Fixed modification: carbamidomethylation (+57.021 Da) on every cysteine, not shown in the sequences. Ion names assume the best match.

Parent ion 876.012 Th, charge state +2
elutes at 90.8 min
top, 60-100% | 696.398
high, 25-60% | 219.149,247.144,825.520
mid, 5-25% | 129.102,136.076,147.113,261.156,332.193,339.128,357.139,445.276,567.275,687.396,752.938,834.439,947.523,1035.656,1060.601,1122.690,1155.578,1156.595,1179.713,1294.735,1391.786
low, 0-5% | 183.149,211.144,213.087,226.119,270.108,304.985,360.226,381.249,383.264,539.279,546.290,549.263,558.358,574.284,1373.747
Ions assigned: {"147.113": "y1", "261.156": "y2", "332.193": "y3", "445.276": "y4", "558.358": "y5", "825.520": "y8", "1035.656": "y10", "1122.690": "y11", "1179.713": "y12", "1294.735": "y13", "1391.786": "y14", "696.398": "y14^2", "752.938": "y15^2", "247.144": "b2", "360.226": "b3", "129.102": "y1-18", "687.396": "y14-18^2", "219.149": "a2", "183.149": "internal LP-28", "211.144": "internal LP", "213.087": "internal PN[Deamidated]", "270.108": "internal PN[Deamidated]G", "357.139": "internal PN[Deamidated]GS", "381.249": "internal IPAV", "567.275": "internal PN[Deamidated]GSPI"}
Candidate sequences:
1) VFLPN[Deamidated]GSPIPAVLLANK	0.99
PTMs: deamidation on N5 | Monoisotopic mass: 1750.0029 Da | Explained intensity: 83% | Bonds covered: 12 of 16 | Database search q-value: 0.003 | Residues whose order the peaks leave open: V1-F2, P8-I9, P10-V12

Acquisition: Enzymatic digestion was performed using trypsin. Spectra were recorded on Q Exactive HF-X using HCD fragmentation.